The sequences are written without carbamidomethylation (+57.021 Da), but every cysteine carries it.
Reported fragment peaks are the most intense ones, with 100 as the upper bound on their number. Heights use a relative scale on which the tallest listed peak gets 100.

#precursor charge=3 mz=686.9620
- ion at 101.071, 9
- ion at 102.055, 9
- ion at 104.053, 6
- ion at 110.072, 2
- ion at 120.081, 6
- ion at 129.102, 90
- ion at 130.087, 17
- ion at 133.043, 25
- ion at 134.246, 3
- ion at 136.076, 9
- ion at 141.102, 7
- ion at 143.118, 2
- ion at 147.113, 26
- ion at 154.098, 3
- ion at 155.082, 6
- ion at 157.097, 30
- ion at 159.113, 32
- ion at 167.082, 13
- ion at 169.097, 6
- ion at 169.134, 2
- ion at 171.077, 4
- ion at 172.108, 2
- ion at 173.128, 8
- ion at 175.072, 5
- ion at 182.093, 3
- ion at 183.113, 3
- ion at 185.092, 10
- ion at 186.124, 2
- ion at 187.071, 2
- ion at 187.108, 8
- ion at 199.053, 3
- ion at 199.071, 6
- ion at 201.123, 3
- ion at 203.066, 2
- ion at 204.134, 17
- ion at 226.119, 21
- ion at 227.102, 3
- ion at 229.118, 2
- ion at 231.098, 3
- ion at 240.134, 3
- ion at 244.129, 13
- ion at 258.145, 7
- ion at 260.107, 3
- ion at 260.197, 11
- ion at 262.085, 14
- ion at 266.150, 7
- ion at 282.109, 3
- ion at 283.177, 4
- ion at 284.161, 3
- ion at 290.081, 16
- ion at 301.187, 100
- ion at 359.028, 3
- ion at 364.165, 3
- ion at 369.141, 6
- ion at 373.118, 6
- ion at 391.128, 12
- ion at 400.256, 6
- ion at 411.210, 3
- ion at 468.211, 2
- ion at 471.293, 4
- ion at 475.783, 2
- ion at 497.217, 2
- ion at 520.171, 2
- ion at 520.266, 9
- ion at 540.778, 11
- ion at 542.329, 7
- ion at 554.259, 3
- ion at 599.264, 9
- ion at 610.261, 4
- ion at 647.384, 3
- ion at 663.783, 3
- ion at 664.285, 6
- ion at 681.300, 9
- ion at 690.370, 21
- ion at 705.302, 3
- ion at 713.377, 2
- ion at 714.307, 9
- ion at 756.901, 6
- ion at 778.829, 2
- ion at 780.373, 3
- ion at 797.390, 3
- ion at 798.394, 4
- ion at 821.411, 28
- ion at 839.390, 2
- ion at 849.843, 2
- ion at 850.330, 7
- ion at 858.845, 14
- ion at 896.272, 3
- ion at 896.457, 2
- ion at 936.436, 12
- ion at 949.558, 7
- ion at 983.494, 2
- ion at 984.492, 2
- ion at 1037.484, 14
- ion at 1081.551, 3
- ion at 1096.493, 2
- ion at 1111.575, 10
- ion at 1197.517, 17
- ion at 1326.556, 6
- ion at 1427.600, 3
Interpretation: GVSVCETECTDMGLRCGK (secure, 99%)
Calculated mass: 2057.8639 Da
Matched intensity: 54%
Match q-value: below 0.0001
Order taken from the database: G1-V2, G13-L14
Peak identities:
102.055: immonium E
104.053: immonium M
129.102: a2
130.087: y1-NH3
133.043: immonium C(cam)
147.113: y1
157.097: b2
186.124: y2-H2O
187.108: y2-NH3
204.134: y2
226.119: b3-H2O
231.098: int(ET)
244.129: b3
260.107: int(VC)
262.085: int(CT)
290.081: int(CE)
364.165: y3
373.118: int(CET-H2O)
391.128: int(CET)
411.210: y7(2+)
520.171: int(CETE)
520.266: y4
599.264: y10(2+)
663.783: y11(2+)
690.370: y6
705.302: y12-H2O(2+)
714.307: y12(2+)
778.829: y13(2+)
821.411: y7
849.843: y14-H2O(2+)
850.330: y14-NH3(2+)
858.845: y14(2+)
936.436: y8
1037.484: y9
1197.517: y10
1326.556: y11
1427.600: y12

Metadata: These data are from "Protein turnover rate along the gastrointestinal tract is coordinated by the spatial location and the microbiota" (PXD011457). Taxon: Mus musculus. The sample: fraction: SAX fraction pH 11. The digest was prepared with trypsin. Ions fragmented via HCD.